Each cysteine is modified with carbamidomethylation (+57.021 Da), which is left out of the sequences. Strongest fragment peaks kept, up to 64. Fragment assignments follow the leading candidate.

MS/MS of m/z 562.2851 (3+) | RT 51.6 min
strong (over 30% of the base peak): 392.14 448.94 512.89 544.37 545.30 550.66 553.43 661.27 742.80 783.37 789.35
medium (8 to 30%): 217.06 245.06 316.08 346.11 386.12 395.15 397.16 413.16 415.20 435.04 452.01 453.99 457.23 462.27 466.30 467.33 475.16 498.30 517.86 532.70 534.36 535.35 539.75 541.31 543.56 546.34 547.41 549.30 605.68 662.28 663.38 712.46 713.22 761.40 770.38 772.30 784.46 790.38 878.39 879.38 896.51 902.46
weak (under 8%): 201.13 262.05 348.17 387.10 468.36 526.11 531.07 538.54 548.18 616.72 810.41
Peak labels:
448.94 → b10++
512.89 → b11++
789.35 → y7
661.27 → y6
783.37 → b9
392.14 → b9++
452.01 → y8++
790.38 → y7 isotope
712.46 → b15++
457.23 → y4-H2O
541.31 → b12++
662.28 → y6 isotope
772.30 → y7-NH3
902.46 → y8
245.06 → y2-NH3
784.46 → b9 isotope
896.51 → b10
475.16 → y4
262.05 → y2
Candidate peptides:
1) GRGGMPGGLIQGENVDK, probable
Error: -1.6 ppm
Bond coverage: 6 of 16
From protein: Cytochrome c551 (HNR31_002575, A0A7W0BZN0)
Residues: 84-100
Neutral mass: 1683.833 Da

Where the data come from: In terms of species, the sample is from Thermaerobacillus caldiproteolyticus. Enzymatic digestion was performed using trypsin. The measurements used LTQ Orbitrap Elite as the mass spectrometer and CID for fragmentation. Fragment m/z values are accurate only to about 0.5.